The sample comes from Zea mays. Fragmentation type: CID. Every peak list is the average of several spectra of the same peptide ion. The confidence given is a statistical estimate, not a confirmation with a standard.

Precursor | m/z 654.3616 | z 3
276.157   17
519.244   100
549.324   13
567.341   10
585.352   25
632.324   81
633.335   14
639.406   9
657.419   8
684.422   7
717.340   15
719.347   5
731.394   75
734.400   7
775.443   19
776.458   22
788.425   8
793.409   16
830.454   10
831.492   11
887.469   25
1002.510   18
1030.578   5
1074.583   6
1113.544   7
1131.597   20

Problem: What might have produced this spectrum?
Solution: TTIVGLVFQDGVVLGADTR - firm

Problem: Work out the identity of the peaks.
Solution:
y2: 276.157
y5: 519.244
b6-H2O: 567.341
b6: 585.352
y6: 632.324
y6 13C: 633.335
b7: 684.422
y7: 731.394
y8: 830.454
b8: 831.492
y9: 887.469
y10: 1002.510
b10: 1074.583
y11-NH3: 1113.544
b11: 1131.597